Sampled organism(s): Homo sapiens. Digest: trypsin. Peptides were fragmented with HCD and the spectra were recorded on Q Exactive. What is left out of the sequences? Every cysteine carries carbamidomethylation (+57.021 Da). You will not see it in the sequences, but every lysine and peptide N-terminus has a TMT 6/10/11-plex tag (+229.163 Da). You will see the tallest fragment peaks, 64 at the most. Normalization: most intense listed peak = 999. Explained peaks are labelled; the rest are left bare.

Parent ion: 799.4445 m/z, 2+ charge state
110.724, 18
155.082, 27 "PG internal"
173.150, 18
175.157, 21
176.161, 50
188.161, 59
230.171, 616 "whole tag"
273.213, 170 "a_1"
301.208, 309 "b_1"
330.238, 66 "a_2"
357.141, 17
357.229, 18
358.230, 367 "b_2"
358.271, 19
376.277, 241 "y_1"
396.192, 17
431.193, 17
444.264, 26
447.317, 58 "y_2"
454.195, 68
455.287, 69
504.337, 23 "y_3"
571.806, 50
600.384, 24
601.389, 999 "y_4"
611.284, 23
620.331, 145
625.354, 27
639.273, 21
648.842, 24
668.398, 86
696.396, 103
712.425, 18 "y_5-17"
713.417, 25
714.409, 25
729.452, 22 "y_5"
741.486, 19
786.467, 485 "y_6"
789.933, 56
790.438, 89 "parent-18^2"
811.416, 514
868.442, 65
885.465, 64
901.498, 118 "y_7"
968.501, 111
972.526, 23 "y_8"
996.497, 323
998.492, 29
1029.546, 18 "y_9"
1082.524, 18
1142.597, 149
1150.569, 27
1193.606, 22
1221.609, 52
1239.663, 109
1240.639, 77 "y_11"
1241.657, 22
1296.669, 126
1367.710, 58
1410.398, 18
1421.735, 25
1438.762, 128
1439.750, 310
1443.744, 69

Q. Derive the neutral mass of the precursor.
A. Subtract 1.00728 from the m/z and multiply the result by 2: 1596.874 Da.

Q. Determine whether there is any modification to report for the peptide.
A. Negative.

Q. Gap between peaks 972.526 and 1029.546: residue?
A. Difference 57.020, in line with glycine (G) (residue mass 57.021).

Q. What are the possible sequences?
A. AGNPGADGQPGAK, 95%

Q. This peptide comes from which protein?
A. Collagen alpha-1(I) chain (COL1A1, P02452), residues 385 to 397.